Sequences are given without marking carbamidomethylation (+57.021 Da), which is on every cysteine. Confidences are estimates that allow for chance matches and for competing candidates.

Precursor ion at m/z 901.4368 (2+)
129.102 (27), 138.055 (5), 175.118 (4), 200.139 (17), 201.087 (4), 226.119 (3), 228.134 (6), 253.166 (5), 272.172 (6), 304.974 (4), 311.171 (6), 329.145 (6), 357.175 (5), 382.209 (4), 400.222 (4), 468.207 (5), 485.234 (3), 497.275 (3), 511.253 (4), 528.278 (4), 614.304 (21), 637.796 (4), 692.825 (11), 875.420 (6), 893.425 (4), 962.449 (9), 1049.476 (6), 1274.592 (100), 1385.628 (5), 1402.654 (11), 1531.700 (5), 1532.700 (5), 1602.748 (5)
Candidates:
* AKAEQPQSSGGFPGGMPR (prob. 0.99)
Molecular formula: C76H120N24O25S
Calculated mass: 1800.8577 Da
Error: +0.7 ppm
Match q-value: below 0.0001
Protein match: STI1 domain-containing protein (DPMN_115484, A0A9D4QSI4)
Precursor neutral mass: 1800.859 Da
Peak labels:
y13 1274.592
y6 614.304
b2 200.139
y14-H2O 2+ 692.825
y14 1402.654
y10 962.449
y9 875.420
y2 272.172
y11 1049.476
int(AEQ) 329.145
y16 1602.748
y14-NH3 1385.628
b3-H2O 253.166
y15 iso1 1532.700
y15 1531.700
y1 175.118
b5 528.278
int(AE) 201.087
y13 2+ 637.796
b5-NH3 511.253
b4 400.222
b4-H2O 382.209
int(QP) 226.119

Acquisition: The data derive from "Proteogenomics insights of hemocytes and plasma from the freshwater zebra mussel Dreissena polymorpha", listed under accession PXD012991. Taxonomy: Dreissena polymorpha. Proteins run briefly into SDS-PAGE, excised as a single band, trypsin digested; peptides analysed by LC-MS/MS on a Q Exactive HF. Protease: trypsin.